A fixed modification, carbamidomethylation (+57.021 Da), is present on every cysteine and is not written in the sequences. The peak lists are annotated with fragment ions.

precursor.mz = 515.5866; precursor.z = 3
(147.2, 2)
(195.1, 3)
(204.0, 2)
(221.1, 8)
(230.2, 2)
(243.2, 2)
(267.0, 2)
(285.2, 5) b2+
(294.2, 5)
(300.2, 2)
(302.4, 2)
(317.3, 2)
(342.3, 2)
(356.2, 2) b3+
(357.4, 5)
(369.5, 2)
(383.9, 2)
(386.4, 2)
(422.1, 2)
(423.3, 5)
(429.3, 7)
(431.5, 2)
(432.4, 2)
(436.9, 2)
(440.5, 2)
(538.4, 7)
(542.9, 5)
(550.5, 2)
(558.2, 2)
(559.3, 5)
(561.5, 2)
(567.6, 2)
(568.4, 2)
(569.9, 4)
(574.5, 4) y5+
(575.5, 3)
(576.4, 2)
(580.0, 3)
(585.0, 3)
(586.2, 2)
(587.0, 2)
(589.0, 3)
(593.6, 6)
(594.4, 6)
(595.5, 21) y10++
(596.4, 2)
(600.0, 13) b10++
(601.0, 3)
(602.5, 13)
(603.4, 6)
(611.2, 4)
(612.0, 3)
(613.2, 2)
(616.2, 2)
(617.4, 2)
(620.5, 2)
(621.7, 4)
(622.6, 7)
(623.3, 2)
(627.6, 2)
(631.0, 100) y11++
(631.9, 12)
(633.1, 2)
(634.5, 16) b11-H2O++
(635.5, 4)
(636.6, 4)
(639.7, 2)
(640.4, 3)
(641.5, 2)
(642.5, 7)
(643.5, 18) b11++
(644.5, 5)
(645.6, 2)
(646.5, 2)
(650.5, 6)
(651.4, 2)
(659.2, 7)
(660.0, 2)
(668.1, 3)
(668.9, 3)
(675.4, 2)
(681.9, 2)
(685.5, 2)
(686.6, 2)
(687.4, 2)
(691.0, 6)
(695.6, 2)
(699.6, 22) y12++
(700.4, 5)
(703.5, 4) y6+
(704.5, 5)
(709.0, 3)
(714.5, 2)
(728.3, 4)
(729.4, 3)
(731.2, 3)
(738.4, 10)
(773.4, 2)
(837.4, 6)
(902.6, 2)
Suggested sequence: M(+15.99)HANSREEINSLK, secure
Modified residues: oxidation on M1 | Monoisotopic mass: 1543.7413 Da | Precursor mass error: -2.1 ppm | Backbone bonds with an ion: 7 of 12 | Precursor neutral mass: 1543.738 Da

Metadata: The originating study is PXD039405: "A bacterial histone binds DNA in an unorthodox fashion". Recorded for this sample: organism: Bdellovibrio bacteriovorus; material: cells; extract: sucrose gradient top fraction (soluble cytosolic proteins); method: LTQ Orbitrap Velos, CID, 120 min stepped gradient. For digestion, trypsin was used. Dissociation method: CID. Fragment tolerance: 0.5 m/z.